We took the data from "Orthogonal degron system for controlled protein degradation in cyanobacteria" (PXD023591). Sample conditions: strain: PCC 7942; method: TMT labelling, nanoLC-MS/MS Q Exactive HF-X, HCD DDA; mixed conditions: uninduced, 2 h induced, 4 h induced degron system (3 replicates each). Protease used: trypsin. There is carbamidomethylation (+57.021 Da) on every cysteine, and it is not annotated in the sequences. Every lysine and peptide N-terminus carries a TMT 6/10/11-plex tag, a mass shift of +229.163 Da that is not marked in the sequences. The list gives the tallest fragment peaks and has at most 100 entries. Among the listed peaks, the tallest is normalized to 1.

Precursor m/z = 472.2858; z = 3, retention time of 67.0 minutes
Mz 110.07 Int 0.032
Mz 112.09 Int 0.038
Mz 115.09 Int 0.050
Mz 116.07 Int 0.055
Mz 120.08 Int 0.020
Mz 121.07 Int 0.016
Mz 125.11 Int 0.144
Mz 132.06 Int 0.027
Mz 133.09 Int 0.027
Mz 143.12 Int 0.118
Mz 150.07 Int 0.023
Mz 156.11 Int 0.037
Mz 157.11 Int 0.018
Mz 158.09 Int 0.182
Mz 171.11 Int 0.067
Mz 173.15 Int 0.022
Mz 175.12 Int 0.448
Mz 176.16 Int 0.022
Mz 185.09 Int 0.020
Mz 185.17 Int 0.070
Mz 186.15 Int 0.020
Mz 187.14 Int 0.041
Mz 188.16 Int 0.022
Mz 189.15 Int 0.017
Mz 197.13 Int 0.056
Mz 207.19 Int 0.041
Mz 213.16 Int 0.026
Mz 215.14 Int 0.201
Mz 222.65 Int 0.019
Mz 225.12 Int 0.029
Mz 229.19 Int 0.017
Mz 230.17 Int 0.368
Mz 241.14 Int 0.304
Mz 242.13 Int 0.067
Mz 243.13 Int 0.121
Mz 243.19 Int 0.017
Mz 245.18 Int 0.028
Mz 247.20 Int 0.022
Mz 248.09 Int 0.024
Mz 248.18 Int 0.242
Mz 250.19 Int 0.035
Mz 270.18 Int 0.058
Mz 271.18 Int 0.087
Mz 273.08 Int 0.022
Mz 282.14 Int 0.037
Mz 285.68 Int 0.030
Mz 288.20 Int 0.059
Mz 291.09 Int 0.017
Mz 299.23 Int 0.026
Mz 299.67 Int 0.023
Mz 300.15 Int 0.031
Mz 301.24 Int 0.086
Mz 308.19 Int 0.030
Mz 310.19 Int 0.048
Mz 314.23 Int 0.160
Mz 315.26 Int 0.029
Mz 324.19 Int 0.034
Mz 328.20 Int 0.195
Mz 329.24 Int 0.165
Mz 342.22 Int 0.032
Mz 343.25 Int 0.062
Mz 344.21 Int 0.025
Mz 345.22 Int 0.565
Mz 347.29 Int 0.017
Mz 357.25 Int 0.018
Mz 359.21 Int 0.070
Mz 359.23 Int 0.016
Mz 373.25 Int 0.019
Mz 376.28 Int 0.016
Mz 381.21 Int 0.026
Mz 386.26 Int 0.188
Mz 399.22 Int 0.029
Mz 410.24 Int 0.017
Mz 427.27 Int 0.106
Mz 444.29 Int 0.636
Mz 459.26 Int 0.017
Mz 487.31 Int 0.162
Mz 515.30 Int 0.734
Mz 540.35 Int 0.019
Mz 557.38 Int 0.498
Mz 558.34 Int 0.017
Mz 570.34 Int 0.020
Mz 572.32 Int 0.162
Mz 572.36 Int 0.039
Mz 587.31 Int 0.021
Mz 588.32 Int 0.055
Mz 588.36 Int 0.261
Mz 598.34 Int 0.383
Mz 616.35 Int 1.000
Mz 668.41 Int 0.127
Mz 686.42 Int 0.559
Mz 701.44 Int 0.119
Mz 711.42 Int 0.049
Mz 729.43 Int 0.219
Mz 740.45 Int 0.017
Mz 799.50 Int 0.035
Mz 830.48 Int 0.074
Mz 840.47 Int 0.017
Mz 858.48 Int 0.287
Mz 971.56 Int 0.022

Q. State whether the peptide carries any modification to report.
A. No, none to report.

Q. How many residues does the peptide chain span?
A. Residue count: 11.

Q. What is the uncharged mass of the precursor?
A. 1413.836 Da, the result of (m/z minus 1.00728) times 3.

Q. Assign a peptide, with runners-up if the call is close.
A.
1. VGETIEIVGLR [very strong]

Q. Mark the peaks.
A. {"616.35": "b4", "515.30": "b3", "444.29": "y4", "345.22": "y3", "686.42": "y6", "557.38": "y5", "175.12": "y1", "598.34": "b4-H2O", "230.17": "tag ion", "858.48": "b6", "588.36": "a4", "729.43": "b5", "215.14": "internal-TI", "328.20": "y3-NH3", "386.26": "b2", "158.09": "y1-NH3", "329.24": "b1", "487.31": "a3", "668.41": "y6-H2O", "243.13": "internal-IE", "701.44": "a5", "143.12": "internal-GL-CO", "427.27": "y4-NH3", "271.18": "y2-NH3", "301.24": "a1", "830.48": "a6", "185.17": "internal-IV-CO", "171.11": "internal-GL", "288.20": "y2", "270.18": "internal-IVG", "197.13": "internal-TI-H2O", "711.42": "b5-H2O", "187.14": "internal-TI-CO", "112.09": "immonium R-NH3", "799.50": "y7", "399.22": "internal-EIVG", "225.12": "internal-IE-H2O", "213.16": "internal-IV", "971.56": "b7", "540.35": "y5-NH3", "222.65": "y4++", "157.11": "y1-H2O", "840.47": "b6-H2O"}

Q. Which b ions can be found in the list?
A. b1, b2, b3, b4, b5, b6 and b7.

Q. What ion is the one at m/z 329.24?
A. Peak m/z 329.24 -> b1: the first residue (V), charge 1+.